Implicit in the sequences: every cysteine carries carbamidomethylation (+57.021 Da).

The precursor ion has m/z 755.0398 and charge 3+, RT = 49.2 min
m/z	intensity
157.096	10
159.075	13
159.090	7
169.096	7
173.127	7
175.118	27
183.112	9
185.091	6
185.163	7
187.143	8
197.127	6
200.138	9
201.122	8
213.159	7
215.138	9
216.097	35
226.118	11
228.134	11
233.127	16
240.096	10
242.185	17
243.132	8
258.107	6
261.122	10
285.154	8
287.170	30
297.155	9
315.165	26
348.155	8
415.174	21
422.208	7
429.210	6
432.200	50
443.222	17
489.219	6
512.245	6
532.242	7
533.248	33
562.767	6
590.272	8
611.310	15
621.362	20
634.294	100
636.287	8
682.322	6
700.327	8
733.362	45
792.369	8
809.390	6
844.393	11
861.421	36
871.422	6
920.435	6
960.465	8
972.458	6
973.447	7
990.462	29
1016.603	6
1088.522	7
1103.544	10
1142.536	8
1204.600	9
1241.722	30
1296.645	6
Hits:
- SAGVQPAPYSTTLEQVTTPCR (confident, 99%)
Mods: only the fixed ones
Molecular formula: C96H155N27O34S
Precursor error: +1.1 ppm
Intensity explained: 78%
Bond coverage: 15 of 20
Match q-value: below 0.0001
Observed mass: 2262.098 Da
Residues whose order the peaks leave open: S1-A2, P6-A7, P8-Y9, S10-T11, P19-C20
Annotated peaks:
634.294	y5
432.200	y3
733.362	y6
861.421	y7
216.097	b3
533.248	y4
287.170	a4
990.462	y8
175.118	y1
315.165	b4
415.174	y3-NH3
443.222	b5
233.127	internal PY-CO
611.310	b7
159.075	b2
226.118	internal QP
844.393	y7-NH3
228.134	internal VQ
157.096	internal GV
261.122	internal PY
240.096	internal EQ-H2O
1103.544	y9
297.155	b4-H2O
183.112	internal VT-H2O
200.138	internal VQ-CO
215.138	internal TL
1204.600	y10
243.132	internal LE
285.154	internal GVQ
348.155	internal PYS
187.143	internal TL-CO
1142.536	b12-H2O
201.122	internal VT
169.096	internal PA
173.127	internal VT-CO
422.208	y7-H2O²⁺
258.107	internal EQ
197.127	internal TL-H2O
972.458	y8-H2O
871.422	b9
429.210	internal PAPY

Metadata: The sample was taken from Phaeodactylum tricornutum. Conditions of this sample: material: cells. The peptides result from digestion with trypsin. Run on Q Exactive Plus.